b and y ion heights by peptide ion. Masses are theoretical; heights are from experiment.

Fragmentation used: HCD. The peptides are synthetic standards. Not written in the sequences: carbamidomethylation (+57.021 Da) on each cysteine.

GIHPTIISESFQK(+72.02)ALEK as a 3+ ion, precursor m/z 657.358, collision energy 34
147.11 500 y1
171.11 109 b2
276.16 330 y2
308.17 760 b3
389.24 418 y3
394.73 78 y6^2
405.22 62 b4
460.28 660 y4
506.27 260 b5
619.36 999 b6
660.39 941 y5
732.44 715 b7
788.45 741 y6
819.47 249 b8
900.48 53 y15^2
935.52 494 y7
948.51 287 b9
1022.55 597 y8
1035.55 310 b10
1151.59 100 y9
1238.63 210 y10
1310.67 137 b12

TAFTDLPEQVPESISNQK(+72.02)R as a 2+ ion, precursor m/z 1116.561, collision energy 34
173.09 60 b2
175.12 86 y1
320.16 71 b3
375.24 27 y2
421.21 23 b4
503.29 27 y3
536.24 91 b5
617.34 24 y4
649.32 68 b6
704.37 97 y5
792.40 22 y13^2
817.45 34 y6
904.48 99 y7
1033.53 16 y8
1102.54 29 b10
1130.58 999 y9
1229.65 163 y10
1357.71 94 y11
1486.75 36 y12
1583.80 638 y13
1696.89 26 y14
1811.91 25 y15

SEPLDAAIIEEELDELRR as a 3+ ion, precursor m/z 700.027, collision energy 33
175.12 150 y1
217.08 165 b2
222.66 6 y3^2
287.18 26 y4^2
314.13 18 b3
401.23 18 y6^2
444.30 32 y3
465.75 34 y7^2
530.28 45 y8^2
573.35 170 y4
594.80 36 y9^2
651.34 143 y10^2
688.37 22 y5
707.88 186 y11^2
743.40 222 y12^2
778.92 425 y13^2
801.46 34 y6
836.43 999 y14^2
892.97 503 y15^2
930.50 21 y7
941.50 780 y16^2
1059.54 27 y8
1188.59 32 y9
1301.67 32 y10

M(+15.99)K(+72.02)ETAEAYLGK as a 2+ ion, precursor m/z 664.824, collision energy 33
147.11 619 y1
204.13 932 y2
317.22 657 y3
348.16 642 b2
477.20 352 b3
480.28 403 y4
551.32 425 y5
578.25 84 b4
591.31 45 y10^2
649.29 62 b5
680.36 310 y6
751.40 392 y7
778.33 143 b6
849.37 208 b7
852.45 923 y8
981.49 999 y9
1012.43 81 b8
1181.60 160 y10

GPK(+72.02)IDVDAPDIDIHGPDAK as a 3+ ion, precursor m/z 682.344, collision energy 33
147.11 140 y1
155.08 78 b2
218.15 257 y2
244.13 44 y5^2
312.66 41 y6^2
333.18 22 y3
355.20 999 b3
369.20 25 y7^2
426.71 14 y8^2
430.23 68 y4
468.28 91 b4
483.25 58 b9^2
483.26 58 y9^2
487.25 293 y5
540.76 15 b10^2
540.77 15 y10^2
583.31 93 b5
589.30 271 y11^2
624.31 261 y6
624.81 81 y12^2
682.33 104 y13^2
682.38 51 b6
737.39 137 y7
789.38 37 y15^2
797.40 60 b7
852.42 183 y8
868.44 43 b8
965.49 95 b9
965.51 95 y9
1080.52 131 b10
1080.53 131 y10
1177.58 431 y11
1248.62 78 y12
1363.65 86 y13

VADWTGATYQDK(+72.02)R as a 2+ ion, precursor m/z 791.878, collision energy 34
171.11 132 b2
175.12 124 y1
286.14 328 b3
375.24 500 y2
472.22 39 b4
490.26 75 y3
573.27 28 b5
618.32 121 y4
781.38 216 y5
882.43 401 y6
953.47 184 y7
1010.49 999 y8
1111.54 798 y9
1297.62 144 y10
1412.64 141 y11
1483.68 35 y12

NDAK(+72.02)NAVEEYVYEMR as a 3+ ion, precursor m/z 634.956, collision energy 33
175.12 767 y1
230.08 99 b2
301.11 57 b3
306.16 342 y2
308.14 45 b5^2
343.66 47 b6^2
349.17 26 y5^2
435.20 256 y3
501.23 121 b4
598.27 999 y4
615.27 139 b5
686.31 451 b6
697.33 522 y5
785.38 110 b7
860.40 500 y6
914.42 60 b8
989.44 275 y7
1043.46 69 b9
1118.48 423 y8
1217.55 39 y9